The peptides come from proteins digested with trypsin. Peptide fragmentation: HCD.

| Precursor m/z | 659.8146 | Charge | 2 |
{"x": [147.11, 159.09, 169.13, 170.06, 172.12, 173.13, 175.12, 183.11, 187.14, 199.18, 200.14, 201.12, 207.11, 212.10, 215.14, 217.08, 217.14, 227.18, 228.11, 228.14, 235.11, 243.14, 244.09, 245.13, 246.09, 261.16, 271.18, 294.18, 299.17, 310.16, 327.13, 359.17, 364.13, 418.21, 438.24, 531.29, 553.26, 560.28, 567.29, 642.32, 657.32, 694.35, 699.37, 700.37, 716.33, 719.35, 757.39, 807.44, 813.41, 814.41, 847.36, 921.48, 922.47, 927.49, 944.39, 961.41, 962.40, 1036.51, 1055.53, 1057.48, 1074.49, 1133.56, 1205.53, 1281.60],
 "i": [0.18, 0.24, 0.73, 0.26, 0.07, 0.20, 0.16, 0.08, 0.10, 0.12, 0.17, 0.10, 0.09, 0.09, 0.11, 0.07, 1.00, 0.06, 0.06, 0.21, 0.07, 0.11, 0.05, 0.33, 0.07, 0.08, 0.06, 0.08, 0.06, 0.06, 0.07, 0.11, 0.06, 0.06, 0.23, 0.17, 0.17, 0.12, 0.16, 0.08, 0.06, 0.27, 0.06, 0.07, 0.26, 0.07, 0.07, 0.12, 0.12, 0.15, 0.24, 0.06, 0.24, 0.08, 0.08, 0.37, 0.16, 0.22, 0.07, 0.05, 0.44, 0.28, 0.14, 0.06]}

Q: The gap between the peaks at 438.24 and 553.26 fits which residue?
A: The residue matching the gap of 115.02 is aspartate (D), residue mass 115.03.

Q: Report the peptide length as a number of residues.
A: 11 residues in total.

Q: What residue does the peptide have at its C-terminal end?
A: Lysine (K)

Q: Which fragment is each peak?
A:
- y1+, 147.11
- a2+, 217.14
- b2+, 245.13
- y2+, 294.18
- int MLN, 359.17
- y4+, 438.24
- y5+, 553.26
- y6+, 716.33
- y7+, 847.36
- y8-NH3+, 944.39
- y8+, 961.41
- y9+, 1074.49
- y10+, 1205.53

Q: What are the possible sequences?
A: IMLNMYDGSFK (prob. 99%)
Another precursor seems to contribute: WPNDLYLQDR [z=2] - y1+ 175.12, y4+ 531.29, y5+ 694.35, y6+ 807.44, y7+ 922.47, y8+ 1036.51, y9+ 1133.56